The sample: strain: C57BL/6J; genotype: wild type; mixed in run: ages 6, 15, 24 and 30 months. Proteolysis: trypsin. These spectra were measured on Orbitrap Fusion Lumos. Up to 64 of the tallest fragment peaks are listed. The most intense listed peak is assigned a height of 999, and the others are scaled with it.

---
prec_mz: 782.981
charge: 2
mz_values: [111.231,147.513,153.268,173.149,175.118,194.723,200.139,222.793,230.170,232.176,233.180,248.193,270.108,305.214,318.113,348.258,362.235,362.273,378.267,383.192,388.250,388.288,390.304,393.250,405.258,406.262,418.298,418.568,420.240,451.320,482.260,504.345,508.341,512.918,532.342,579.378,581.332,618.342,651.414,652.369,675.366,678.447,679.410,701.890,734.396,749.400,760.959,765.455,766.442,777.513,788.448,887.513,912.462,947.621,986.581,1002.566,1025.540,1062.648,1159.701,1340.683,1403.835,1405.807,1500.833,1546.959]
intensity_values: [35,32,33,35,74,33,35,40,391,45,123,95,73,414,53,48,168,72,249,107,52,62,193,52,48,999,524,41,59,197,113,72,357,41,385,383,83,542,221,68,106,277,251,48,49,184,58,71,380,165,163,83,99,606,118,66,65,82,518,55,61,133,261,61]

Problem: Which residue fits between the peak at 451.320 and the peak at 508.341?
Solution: Observed 57.021, residue mass 57.021, matched to glycine (G).

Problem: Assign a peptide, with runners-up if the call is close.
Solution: [TMTpro]-TPN[Deamidated]GIVVAGK[TMTpro] (firm)

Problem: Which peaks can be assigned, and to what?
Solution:
mz,ion
270.108,internal-PN[Deamidated]G
305.214,whole tag
378.267,a1
383.192,internal-PN[Deamidated]GI
406.262,b1
451.320,y1
482.260,internal-PN[Deamidated]GIV
508.341,y2
579.378,y3
581.332,internal-PN[Deamidated]GIVV
618.342,b3
675.366,b4
678.447,y4
777.513,y5
788.448,b5
887.513,b6
947.621,y7
986.581,b7
1062.648,y8
1159.701,y9

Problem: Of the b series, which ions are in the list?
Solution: b1, b3, b4, b5, b6 and b7.

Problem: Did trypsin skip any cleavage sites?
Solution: No.

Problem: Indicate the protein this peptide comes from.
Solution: Phosphorylase b kinase regulatory subunit beta (Phkb, Q7TSH2), residues 944 to 953.

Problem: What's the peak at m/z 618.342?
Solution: The ion b3 accounts for m/z 618.342: the first 3 residues (TPN), charge 1+.